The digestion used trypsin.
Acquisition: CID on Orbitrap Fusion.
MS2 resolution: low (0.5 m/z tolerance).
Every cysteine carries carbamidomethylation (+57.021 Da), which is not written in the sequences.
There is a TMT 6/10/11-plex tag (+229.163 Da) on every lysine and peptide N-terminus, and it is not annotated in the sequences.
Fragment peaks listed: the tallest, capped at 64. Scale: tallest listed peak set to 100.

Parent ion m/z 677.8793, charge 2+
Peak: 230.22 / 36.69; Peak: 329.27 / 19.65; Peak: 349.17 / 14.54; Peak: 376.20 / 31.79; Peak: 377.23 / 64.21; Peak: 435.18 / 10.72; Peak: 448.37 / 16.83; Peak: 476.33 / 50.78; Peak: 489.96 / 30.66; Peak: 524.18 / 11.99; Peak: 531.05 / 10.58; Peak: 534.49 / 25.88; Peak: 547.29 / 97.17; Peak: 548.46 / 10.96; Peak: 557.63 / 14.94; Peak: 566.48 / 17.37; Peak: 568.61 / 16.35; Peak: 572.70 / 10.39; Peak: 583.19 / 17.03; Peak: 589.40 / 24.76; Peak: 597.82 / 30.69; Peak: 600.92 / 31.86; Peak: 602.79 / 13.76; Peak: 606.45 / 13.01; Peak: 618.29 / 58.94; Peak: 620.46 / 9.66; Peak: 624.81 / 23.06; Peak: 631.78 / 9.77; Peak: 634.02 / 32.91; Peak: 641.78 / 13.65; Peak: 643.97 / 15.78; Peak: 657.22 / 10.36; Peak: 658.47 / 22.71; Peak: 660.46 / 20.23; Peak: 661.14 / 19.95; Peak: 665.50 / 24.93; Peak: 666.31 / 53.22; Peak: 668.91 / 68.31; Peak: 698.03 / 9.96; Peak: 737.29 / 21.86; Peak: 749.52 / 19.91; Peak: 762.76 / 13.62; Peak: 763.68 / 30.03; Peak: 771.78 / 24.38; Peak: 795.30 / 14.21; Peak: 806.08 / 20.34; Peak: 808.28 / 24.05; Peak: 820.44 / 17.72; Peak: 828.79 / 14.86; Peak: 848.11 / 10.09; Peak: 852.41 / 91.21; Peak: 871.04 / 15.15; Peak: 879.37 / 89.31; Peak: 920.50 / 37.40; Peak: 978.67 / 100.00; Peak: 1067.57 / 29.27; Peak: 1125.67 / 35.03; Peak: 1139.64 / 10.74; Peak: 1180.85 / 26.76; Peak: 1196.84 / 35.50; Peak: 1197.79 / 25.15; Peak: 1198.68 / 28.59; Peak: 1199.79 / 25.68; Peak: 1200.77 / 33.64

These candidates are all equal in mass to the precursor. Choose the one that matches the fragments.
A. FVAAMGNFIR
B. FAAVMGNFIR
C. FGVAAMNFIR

Selected: A, FVAAMGNFIR. Per candidate, the matched b and y ions number 16 for A, 13 for B and 9 for C.

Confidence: confident
Peak annotations: a1 = 349.17 | b1 = 377.23 | y3 = 435.18 | a2 = 448.37 | b2 = 476.33 | y9++ = 489.96 | b3 = 547.29 | b3 iso1 = 548.46 | y5-NH3 = 589.40 | y5 = 606.45 | b4 = 618.29 | precursor-H2O++ = 668.91 | y6 = 737.29 | b5 = 749.52 | y7 = 808.28 | y8 = 879.37 | b7 = 920.50 | y9 = 978.67 | b8 = 1067.57